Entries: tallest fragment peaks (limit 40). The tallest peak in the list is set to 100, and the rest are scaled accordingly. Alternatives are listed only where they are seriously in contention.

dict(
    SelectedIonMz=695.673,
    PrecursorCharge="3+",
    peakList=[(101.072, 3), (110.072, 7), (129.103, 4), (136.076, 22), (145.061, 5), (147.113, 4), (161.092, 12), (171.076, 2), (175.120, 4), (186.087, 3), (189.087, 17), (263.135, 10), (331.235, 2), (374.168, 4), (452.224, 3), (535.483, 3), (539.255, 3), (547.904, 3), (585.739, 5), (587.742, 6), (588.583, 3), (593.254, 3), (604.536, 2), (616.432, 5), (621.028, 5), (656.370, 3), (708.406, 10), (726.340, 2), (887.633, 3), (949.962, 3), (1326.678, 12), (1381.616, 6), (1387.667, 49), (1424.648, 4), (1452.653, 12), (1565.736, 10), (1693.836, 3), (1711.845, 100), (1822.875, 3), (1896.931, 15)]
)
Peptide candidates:
- TSGQPVEREDGC(+71.04)VTSHALK (prob. 35%)
Neutral mass: 2083.997 Da
Peaks accounted for: y1 at 147.113, y3 at 331.235, y6 at 656.370, y15 at 1711.845, y17 at 1896.931, b2 at 189.087, b4 at 374.168, y1-H2O at 129.103, y15-H2O at 1693.836, y16-NH3 at 1822.875, b2-H2O at 171.076, a2 at 161.092, internal-SG at 145.061, internal-GQ at 186.087, internal-PVERED at 726.340, imm. Q at 101.072, imm. H at 110.072

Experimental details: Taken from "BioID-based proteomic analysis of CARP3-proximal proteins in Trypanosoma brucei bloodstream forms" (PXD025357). The sample was prepared from Trypanosoma brucei. Proteolysis was carried out with trypsin. Analysis was carried out on Q Exactive. Processing: isotope clusters collapsed and converted to charge 1; other peaks left as measured.